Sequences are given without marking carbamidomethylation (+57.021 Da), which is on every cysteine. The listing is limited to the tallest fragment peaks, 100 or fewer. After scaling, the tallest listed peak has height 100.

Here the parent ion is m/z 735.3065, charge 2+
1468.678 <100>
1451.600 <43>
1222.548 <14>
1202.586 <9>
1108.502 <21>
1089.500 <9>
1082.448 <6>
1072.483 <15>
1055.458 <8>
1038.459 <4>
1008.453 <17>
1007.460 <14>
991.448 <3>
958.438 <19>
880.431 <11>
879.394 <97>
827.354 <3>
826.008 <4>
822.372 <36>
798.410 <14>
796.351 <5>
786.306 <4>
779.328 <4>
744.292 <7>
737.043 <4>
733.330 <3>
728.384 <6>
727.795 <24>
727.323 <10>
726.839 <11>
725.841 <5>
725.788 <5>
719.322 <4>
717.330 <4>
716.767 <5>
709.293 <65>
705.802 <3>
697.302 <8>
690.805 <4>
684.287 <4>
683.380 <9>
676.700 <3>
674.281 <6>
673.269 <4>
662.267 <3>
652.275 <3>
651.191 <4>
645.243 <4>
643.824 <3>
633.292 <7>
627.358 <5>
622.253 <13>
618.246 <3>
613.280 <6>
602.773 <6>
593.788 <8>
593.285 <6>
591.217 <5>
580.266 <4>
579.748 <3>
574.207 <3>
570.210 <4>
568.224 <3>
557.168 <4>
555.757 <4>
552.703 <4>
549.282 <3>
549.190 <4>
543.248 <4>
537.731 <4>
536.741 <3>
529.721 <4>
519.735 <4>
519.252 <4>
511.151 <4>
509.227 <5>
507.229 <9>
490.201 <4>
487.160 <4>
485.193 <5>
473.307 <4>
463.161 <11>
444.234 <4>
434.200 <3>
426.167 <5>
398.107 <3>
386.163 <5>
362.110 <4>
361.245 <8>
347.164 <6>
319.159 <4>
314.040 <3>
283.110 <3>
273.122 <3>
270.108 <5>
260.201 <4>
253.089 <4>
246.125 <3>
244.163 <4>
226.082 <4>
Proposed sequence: SCNTQGLSDATCR, probability 0.99
Mods: only the fixed ones
Error: -3.4 ppm
Share of listed intensity explained: 34%
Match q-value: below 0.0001
Observed mass: 1468.598 Da
Peaks accounted for: 362.110 b3+, 463.161 b4+, 490.201 y4-NH3+, 507.229 y4+, 591.217 b5+, 602.773 y11-H2O++, 622.253 y5+, 709.293 y6+, 744.292 b7-NH3+, 822.372 y7+, 879.394 y8+, 1007.460 y9+, 1108.502 y10+, 1222.548 y11+

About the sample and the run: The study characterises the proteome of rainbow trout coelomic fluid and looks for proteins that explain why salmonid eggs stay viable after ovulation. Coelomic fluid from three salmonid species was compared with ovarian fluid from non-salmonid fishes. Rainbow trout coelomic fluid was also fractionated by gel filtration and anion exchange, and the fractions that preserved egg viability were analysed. The peptides come from proteins digested with trypsin. Acquisition was done on timsTOF Pro.